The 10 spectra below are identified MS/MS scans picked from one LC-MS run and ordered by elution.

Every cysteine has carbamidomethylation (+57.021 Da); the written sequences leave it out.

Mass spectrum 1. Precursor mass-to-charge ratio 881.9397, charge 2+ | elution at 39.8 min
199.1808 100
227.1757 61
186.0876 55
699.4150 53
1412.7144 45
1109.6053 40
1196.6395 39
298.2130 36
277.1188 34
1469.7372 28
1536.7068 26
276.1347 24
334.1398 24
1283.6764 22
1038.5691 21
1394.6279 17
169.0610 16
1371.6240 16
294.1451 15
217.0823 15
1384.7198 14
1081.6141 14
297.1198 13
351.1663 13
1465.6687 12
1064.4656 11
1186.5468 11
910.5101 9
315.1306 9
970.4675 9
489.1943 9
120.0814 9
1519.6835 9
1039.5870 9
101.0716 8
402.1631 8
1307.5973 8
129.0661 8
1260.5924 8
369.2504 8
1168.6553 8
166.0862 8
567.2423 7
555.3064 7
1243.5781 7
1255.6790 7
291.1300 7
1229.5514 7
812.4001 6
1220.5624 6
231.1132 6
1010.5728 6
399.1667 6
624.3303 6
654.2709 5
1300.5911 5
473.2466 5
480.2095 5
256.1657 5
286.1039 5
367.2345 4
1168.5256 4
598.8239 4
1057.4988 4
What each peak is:
166.0862	y(1)
294.1451	y(2)
351.1663	y(3)
480.2095	y(4)
567.2423	y(5)
654.2709	y(6)
1064.4656	y(10)
1220.5624	y(11)
1307.5973	y(12)
1394.6279	y(13)
1465.6687	y(14)
1536.7068	y(15)
227.1757	b(2)
298.2130	b(3)
369.2504	b(4)
699.4150	b(7)
910.5101	b(9)
1038.5691	b(10)
1109.6053	b(11)
555.3064	b(11)^2
1196.6395	b(12)
598.8239	b(12)^2
1283.6764	b(13)
1412.7144	b(14)
1469.7372	b(15)
276.1347	y(2)-H2O
277.1188	y(2)-NH3
334.1398	y(3)-NH3
1519.6835	y(15)-NH3
199.1808	a(2)
1010.5728	a(10)
1081.6141	a(11)
1255.6790	a(13)
1384.7198	a(14)
186.0876	int(GQ)
217.0823	int(SE)
256.1657	int(IAA)
297.1198	int(EGQ-H2O)
315.1306	int(EGQ)
402.1631	int(SEGQ)
101.0716	imm Q
120.0814	imm F
Assignment: LIAASSRPNQASSEGQF
Posterior probability: 99%
Not ruled out: none close

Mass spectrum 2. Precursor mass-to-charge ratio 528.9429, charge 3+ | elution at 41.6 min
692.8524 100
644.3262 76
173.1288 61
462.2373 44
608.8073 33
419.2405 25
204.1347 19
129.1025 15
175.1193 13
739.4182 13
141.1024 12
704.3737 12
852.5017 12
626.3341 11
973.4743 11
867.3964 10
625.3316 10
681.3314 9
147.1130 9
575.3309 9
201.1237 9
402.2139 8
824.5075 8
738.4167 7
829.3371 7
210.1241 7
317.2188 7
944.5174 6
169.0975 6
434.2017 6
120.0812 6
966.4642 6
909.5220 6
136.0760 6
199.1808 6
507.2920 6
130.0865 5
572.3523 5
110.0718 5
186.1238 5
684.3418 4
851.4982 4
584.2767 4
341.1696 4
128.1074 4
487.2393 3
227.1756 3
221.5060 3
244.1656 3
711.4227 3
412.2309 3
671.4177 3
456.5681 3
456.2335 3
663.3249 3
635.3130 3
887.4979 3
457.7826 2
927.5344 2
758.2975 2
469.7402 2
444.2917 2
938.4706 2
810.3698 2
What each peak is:
175.1193	y(1)
419.2405	y(3)
210.1241	y(3)^2
575.3309	y(5)
704.3737	y(6)
973.4743	y(9)
487.2393	y(9)^2
608.8073	y(11)^2
644.3262	y(12)^2
692.8524	y(13)^2
462.2373	y(13)^3
201.1237	b(2)
402.2139	y(3)-NH3
684.3418	y(13)-NH3^2
173.1288	a(2)
141.1024	int(PA-CO)
169.0975	int(PA)
412.2309	int(PASR)
120.0812	imm F
Assignment: SIPASRPGDEGVPFR
Posterior probability: 99%
Not ruled out: none close

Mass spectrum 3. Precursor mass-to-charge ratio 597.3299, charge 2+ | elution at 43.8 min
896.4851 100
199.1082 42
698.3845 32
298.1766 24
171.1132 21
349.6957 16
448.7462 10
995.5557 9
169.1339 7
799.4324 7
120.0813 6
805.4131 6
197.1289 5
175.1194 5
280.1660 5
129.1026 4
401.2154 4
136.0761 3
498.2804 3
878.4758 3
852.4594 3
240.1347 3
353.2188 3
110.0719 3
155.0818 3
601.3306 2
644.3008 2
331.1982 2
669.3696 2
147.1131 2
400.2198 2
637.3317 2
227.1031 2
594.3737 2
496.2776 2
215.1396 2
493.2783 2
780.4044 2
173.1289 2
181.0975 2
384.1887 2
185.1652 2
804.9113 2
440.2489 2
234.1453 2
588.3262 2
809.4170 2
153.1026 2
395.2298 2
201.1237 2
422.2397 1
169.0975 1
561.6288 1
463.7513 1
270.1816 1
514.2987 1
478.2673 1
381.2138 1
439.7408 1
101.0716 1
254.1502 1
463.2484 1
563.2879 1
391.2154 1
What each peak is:
175.1194	y(1)
401.2154	y(3)
514.2987	y(4)
601.3306	y(5)
698.3845	y(6)
349.6957	y(6)^2
799.4324	y(7)
400.2198	y(7)^2
896.4851	y(8)
448.7462	y(8)^2
995.5557	y(9)
498.2804	y(9)^2
199.1082	b(2)
298.1766	b(3)
395.2298	b(4)
496.2776	b(5)
384.1887	y(3)-NH3
391.2154	y(7)-H2O^2
878.4758	y(8)-H2O
439.7408	y(8)-H2O^2
181.0975	b(2)-H2O
280.1660	b(3)-H2O
478.2673	b(5)-H2O
171.1132	a(2)
270.1816	a(3)
588.3262	precursor-H2O^2
169.1339	int(PV-CO)
173.1289	int(SL-CO)
197.1289	int(PV)
201.1237	int(SL)
227.1031	int(PE)
Assignment: TPVPTPSLPER
Posterior probability: 99%
Not ruled out: none close

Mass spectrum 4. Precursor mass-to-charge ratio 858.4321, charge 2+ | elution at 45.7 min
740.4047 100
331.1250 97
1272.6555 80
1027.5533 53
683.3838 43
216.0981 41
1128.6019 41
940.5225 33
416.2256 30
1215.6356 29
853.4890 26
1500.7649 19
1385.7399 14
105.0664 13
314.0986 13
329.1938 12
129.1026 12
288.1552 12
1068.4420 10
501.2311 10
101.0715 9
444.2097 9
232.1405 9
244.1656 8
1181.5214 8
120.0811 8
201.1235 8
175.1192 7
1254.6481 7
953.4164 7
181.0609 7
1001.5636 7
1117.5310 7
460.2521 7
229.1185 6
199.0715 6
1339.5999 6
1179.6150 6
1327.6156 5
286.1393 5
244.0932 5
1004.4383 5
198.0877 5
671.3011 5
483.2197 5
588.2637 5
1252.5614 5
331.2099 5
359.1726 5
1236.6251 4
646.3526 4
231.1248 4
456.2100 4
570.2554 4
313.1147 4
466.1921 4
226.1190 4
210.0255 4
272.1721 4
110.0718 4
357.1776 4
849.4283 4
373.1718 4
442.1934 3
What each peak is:
175.1192	y(1)
272.1721	y(2)
329.1938	y(3)
416.2256	y(4)
683.3838	y(7)
740.4047	y(8)
853.4890	y(9)
940.5225	y(10)
1027.5533	y(11)
1128.6019	y(12)
1215.6356	y(13)
1272.6555	y(14)
1385.7399	y(15)
1500.7649	y(16)
216.0981	b(2)
331.1250	b(3)
444.2097	b(4)
501.2311	b(5)
588.2637	b(6)
1254.6481	y(14)-H2O
198.0877	b(2)-H2O
199.0715	b(2)-NH3
313.1147	b(3)-H2O
314.0986	b(3)-NH3
483.2197	b(5)-H2O
570.2554	b(6)-H2O
671.3011	b(7)-H2O
849.4283	precursor-H2O^2
201.1235	int(SL)
229.1185	int(DL)
244.0932	int(QD)
286.1393	int(DLG)
288.1552	int(SSL)
357.1776	int(QDL)
373.1718	int(DLGS)
101.0715	imm Q
Assignment: SQDLGSTSSLGPGISGPR
Posterior probability: 99%
Not ruled out: none close

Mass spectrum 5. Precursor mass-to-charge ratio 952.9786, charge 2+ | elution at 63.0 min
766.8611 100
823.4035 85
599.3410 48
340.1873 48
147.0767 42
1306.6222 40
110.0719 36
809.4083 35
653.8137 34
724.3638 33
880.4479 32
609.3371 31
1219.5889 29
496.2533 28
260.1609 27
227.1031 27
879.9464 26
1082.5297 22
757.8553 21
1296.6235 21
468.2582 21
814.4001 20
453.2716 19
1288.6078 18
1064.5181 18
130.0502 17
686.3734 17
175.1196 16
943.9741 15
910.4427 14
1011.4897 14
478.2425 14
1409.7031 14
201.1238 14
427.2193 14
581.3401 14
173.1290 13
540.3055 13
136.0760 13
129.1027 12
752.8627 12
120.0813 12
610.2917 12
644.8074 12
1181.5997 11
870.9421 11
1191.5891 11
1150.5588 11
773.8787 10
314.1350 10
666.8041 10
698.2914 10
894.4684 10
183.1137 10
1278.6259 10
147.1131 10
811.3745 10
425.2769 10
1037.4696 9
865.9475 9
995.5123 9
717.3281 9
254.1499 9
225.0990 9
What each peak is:
147.0767	y(1)
260.1609	y(2)
599.3410	y(5)
686.3734	y(6)
894.4684	y(8)
995.5123	y(9)
1181.5997	y(10)
1296.6235	y(11)
1409.7031	y(12)
201.1238	b(2)
496.2533	b(5)
609.3371	b(6)
724.3638	b(7)
910.4427	b(8)
1011.4897	b(9)
1082.5297	b(10)
1219.5889	b(11)
610.2917	b(11)^2
1306.6222	b(12)
653.8137	b(12)^2
766.8611	b(14)^2
823.4035	b(15)^2
879.9464	b(16)^2
130.0502	y(1)-NH3
183.1137	b(2)-H2O
254.1499	b(3)-H2O
478.2425	b(5)-H2O
1064.5181	b(10)-H2O
1288.6078	b(12)-H2O
644.8074	b(12)-H2O^2
757.8553	b(14)-H2O^2
814.4001	b(15)-H2O^2
870.9421	b(16)-H2O^2
173.1290	a(2)
468.2582	a(5)
581.3401	a(6)
1191.5891	a(11)
1278.6259	a(12)
943.9741	precursor-H2O^2
225.0990	int(SH)
227.1031	int(PE)
314.1350	int(SPE)
340.1873	int(PEL)
427.2193	int(SPEL)
453.2716	int(PELL)
110.0719	imm H
880.4479	b(16)^2 isotope
Assignment: VTASHLDWTAHSPELLQ
Posterior probability: 99%
Not ruled out: none close

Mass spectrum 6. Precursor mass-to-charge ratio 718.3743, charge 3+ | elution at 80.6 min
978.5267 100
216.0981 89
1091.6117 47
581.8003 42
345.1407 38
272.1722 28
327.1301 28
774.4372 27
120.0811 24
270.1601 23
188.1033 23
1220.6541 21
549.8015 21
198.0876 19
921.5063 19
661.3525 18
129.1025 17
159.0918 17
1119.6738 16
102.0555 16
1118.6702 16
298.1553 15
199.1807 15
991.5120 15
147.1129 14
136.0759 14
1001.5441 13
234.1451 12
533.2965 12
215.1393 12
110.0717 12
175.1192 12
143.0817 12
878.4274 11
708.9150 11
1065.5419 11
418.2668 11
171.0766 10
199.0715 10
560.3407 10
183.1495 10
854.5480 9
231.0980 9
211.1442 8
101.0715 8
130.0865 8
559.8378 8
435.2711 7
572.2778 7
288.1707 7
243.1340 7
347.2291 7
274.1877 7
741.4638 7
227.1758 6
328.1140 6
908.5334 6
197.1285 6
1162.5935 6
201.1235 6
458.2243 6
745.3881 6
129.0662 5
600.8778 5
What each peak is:
147.1129	y(1)
234.1451	y(2)
347.2291	y(3)
418.2668	y(4)
533.2965	y(5)
661.3525	y(6)
774.4372	y(7)
921.5063	y(8)
978.5267	y(9)
1091.6117	y(10)
1220.6541	y(11)
201.1235	b(2)
129.1025	y(1)-H2O
130.0865	y(1)-NH3
327.1301	int(NTE-H2O)
345.1407	int(NTE)
458.2243	int(NTEI)
101.0715	imm Q
102.0555	imm E
120.0811	imm F
Assignment: ISDVFRNTEIGFLQDALSK
Posterior probability: 90%
Not ruled out: none close

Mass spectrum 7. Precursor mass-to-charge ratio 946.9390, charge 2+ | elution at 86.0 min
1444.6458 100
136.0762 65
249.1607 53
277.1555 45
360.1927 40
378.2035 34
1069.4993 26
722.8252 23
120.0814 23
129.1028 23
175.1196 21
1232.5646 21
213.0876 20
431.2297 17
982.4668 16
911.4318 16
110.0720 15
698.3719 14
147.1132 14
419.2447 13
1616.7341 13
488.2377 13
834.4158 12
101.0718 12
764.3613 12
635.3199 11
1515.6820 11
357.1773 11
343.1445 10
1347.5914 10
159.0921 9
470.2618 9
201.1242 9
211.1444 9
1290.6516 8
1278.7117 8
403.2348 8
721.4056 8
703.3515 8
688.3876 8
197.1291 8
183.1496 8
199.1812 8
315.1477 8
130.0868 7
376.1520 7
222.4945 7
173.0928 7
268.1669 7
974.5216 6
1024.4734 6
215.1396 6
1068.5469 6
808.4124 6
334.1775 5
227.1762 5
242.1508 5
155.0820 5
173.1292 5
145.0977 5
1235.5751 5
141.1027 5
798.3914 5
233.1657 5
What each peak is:
175.1196	y(1)
419.2447	y(3)
635.3199	y(5)
764.3613	y(6)
1069.4993	y(9)
1232.5646	y(10)
1347.5914	y(11)
1444.6458	y(12)
722.8252	y(12)^2
1515.6820	y(13)
1616.7341	y(14)
277.1555	b(2)
378.2035	b(3)
360.1927	b(3)-H2O
431.2297	b(4)-H2O
249.1607	a(2)
145.0977	int(TA-CO)
155.0820	int(TA-H2O)
173.0928	int(TA)
197.1291	int(LT-H2O)
213.0876	int(PD)
215.1396	int(LT)
376.1520	int(PDY)
120.0814	imm F
136.0762	imm Y
Assignment: YLTAPDYSAFETDIMR
Posterior probability: 99%
Not ruled out: none close

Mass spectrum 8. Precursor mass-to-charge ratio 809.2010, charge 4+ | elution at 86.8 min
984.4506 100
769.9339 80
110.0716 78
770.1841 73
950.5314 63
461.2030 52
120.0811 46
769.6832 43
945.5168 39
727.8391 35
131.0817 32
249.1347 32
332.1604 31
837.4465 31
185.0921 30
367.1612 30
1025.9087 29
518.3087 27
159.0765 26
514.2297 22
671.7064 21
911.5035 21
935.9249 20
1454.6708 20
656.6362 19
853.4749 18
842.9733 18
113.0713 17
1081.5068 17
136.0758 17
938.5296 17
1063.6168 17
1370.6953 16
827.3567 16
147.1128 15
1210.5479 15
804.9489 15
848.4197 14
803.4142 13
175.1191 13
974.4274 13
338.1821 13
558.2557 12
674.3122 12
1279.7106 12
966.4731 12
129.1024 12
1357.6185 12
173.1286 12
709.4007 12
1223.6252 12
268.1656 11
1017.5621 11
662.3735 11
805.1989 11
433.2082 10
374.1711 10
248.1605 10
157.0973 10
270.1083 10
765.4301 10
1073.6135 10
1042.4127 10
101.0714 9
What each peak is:
147.1128	y(1)
248.1605	y(2)
837.4465	y(7)
950.5314	y(8)
1063.6168	y(9)
842.9733	y(15)^2
911.5035	y(16)^2
1279.7106	y(23)^2
853.4749	y(23)^3
1025.9087	y(28)^3
769.6832	y(28)^4
159.0765	b(2)
1017.5621	b(20)^2
129.1024	y(1)-H2O
131.0817	a(2)
804.9489	precursor-NH3^4
268.1656	int(PGL)
338.1821	int(LHS)
518.3087	int(PGLLH)
101.0714	imm Q
110.0716	imm H
120.0811	imm F
769.9339	y(28)^4 isotope
770.1841	y(28)^4 2nd isotope
805.1989	precursor-NH3^4 isotope
Assignment: GTPGLLHPQTSPLLHSLVGQHILSVQQFTK
Posterior probability: 90%
Not ruled out: none close

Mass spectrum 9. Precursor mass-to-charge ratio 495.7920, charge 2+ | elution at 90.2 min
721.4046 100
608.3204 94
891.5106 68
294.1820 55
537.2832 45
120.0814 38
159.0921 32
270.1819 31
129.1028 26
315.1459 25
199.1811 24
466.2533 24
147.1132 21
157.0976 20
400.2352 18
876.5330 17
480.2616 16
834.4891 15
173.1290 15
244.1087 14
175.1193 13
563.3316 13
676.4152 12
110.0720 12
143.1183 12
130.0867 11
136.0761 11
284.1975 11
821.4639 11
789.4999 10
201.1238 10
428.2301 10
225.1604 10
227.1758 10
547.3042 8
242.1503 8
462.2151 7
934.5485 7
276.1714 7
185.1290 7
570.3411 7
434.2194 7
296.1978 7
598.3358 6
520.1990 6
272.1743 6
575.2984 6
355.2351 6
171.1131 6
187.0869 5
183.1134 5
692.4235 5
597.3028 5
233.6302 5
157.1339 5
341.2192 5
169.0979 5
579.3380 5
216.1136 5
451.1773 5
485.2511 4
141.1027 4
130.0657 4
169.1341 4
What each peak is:
147.1132	y(1)
294.1820	y(2)
480.2616	y(3)
537.2832	y(4)
608.3204	y(5)
721.4046	y(6)
834.4891	y(7)
891.5106	y(8)
157.0976	b(2)
270.1819	b(3)
130.0867	y(1)-NH3
276.1714	y(2)-H2O
129.1028	a(2)
143.1183	int(GI-CO)
157.1339	int(LA-CO)
171.1131	int(GI)
185.1290	int(LA)
199.1811	int(IL-CO)
216.1136	int(GW-CO)
227.1758	int(IL)
242.1503	int(LAG)
244.1087	int(GW)
284.1975	int(GIL)
315.1459	int(AGW)
355.2351	int(GILA)
428.2301	int(LAGW)
462.2151	int(AGWF)
120.0814	imm F
159.0921	imm W
Assignment: VGILAGWFK
Posterior probability: 99%
Not ruled out: none close

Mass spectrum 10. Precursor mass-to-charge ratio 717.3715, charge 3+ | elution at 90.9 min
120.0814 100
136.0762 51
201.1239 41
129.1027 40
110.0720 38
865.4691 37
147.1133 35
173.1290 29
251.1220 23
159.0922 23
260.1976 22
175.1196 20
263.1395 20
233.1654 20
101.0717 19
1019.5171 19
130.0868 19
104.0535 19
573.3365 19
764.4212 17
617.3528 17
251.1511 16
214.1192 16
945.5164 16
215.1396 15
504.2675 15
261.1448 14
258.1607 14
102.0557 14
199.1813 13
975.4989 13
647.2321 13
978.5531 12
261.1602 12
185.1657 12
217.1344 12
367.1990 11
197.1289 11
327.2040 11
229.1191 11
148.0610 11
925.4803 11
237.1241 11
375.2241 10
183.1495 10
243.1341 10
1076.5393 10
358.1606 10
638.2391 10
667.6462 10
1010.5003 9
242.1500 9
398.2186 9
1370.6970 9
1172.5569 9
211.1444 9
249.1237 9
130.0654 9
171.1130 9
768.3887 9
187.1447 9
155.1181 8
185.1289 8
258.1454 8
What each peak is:
147.1133	y(1)
260.1976	y(2)
375.2241	y(3)
504.2675	y(4)
617.3528	y(5)
764.4212	y(6)
865.4691	y(7)
978.5531	y(8)
768.3887	y(12)^2
975.4989	y(16)^2
201.1239	b(2)
1172.5569	b(10)
129.1027	y(1)-H2O
130.0868	y(1)-NH3
1010.5003	y(17)-NH3^2
173.1290	a(2)
185.1289	int(AL)
187.1447	int(IT-CO)
197.1289	int(IT-H2O)
215.1396	int(IT)
229.1191	int(DL)
233.1654	int(FL-CO)
243.1341	int(LE)
249.1237	int(TF)
261.1602	int(FL)
358.1606	int(LED)
101.0717	imm Q
102.0557	imm E
110.0720	imm H
120.0814	imm F
136.0762	imm Y
Assignment: LSTALEHQEYITFLEDLK
Posterior probability: 99%
Not ruled out: none close

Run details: The sample material stems from Homo sapiens. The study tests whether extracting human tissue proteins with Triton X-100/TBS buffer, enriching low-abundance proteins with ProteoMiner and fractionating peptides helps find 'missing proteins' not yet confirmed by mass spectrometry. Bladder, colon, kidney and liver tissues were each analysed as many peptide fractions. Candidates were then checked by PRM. Experimental condition: material: bladder tissue; method: LC-MS/MS, Q Exactive HF. These are HCD spectra.